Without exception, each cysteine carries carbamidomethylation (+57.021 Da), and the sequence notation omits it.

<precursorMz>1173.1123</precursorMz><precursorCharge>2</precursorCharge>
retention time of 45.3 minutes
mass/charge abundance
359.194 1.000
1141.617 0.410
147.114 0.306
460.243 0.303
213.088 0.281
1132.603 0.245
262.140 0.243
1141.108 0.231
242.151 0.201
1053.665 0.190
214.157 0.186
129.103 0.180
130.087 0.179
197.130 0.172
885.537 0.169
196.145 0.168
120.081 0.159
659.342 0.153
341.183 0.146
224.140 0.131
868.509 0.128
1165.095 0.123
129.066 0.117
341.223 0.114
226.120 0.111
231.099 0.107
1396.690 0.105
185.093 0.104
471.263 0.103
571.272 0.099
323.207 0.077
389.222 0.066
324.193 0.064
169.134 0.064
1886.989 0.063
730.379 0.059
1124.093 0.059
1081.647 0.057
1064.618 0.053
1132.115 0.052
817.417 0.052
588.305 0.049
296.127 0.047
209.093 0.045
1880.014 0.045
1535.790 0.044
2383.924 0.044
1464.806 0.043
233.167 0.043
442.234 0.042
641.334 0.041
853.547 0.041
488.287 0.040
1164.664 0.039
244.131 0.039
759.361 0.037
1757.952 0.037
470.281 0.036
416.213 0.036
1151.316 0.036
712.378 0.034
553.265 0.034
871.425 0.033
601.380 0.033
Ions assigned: 120.081 is imm F, 129.103 is y1-H2O, 130.087 is y1-NH3, 147.114 is y1, 169.134 is internal-PV-CO, 185.093 is internal-PD-CO, 197.130 is internal-PV, 213.088 is internal-PD, 214.157 is a2, 224.140 is b2-H2O, 242.151 is b2, 244.131 is y2-H2O, 262.140 is y2, 323.207 is b3-H2O, 324.193 is b3-NH3, 341.183 is y3-H2O, 341.223 is b3, 359.194 is y3, 389.222 is internal-FLQ, 442.234 is y4-H2O, 460.243 is y4, 470.281 is b4-H2O, 471.263 is b4-NH3, 488.287 is b4, 571.272 is y5-NH3, 588.305 is y5, 601.380 is b5, 641.334 is y6-H2O, 659.342 is y6, 712.378 is y7-H2O, 730.379 is y7, 817.417 is y8, 868.509 is b7-NH3, 885.537 is b7, 1053.665 is a9, 1064.618 is b9-NH3, 1081.647 is b9, 1396.690 is y13-CH4SO, 1757.952 is b15
Top candidate: QIVFLQRPVM[Oxidation]WNSAAQTPDK, probability 99%
Chemical formula: C105H165N29O30S | Mass error: +4.4 ppm | Neutral mass: 2344.210 Da | Stretches of unproven order: Q1-I2, Q6-R7, P8-V9, M10-N12

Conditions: Sampled organism(s): Homo sapiens. Protein digestion was performed with trypsin. Peptides were fragmented with HCD.